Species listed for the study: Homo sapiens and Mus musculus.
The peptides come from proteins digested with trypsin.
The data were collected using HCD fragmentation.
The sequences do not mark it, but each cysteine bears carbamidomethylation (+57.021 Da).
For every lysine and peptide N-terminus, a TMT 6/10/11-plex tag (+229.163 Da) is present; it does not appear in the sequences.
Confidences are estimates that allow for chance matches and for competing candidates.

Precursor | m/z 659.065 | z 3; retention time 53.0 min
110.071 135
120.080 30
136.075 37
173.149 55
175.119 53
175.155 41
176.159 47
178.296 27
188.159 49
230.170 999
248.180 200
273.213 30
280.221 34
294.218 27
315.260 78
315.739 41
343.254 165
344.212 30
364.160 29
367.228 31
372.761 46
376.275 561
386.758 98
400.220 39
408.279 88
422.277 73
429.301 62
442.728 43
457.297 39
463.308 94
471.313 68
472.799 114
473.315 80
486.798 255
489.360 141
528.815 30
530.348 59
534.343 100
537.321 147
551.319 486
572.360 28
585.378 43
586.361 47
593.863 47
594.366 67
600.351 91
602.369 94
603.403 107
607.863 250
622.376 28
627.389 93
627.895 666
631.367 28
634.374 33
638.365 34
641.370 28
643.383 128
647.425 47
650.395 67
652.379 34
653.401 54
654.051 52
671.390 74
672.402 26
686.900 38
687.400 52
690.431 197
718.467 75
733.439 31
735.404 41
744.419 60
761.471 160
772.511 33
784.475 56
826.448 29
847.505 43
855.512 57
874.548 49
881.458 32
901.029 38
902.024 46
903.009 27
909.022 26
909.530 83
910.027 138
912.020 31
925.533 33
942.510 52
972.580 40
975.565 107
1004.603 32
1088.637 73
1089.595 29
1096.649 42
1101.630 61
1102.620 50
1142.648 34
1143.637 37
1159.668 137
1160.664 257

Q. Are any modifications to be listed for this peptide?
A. No.

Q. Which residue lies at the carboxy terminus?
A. Lysine (K)

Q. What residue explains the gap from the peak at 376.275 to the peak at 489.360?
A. gap=113.085; residue=leucine or isoleucine (L/I); residue mass=113.084

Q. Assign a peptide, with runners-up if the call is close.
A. KANAEELASNLK (prob. 99%)

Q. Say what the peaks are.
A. 230.170 (intact tag), 294.218 (b1^2), 376.275 (y1), 386.758 (b3^2), 422.277 (b4^2), 486.798 (b5^2), 489.360 (y2), 551.319 (b6^2), 603.403 (y3), 607.863 (b7^2), 634.374 (b8-18^2), 643.383 (b8^2), 686.900 (b9^2), 687.400 (b9^2 isotope), 690.431 (y4), 735.404 (b10-17^2), 761.471 (y5), 772.511 (b3), 874.548 (y6), 972.580 (b5), 1101.630 (b6)
Probably co-isolated: LQEALASK, charge 2, m/z 659.41; its peaks: 463.308 (y2), 471.313 (b2), 534.343 (y3), 600.351 (b3), 647.425 (y4), 671.390 (b4), 718.467 (y5), 784.475 (b5), 847.505 (y6), 855.512 (b6), 975.565 (y7)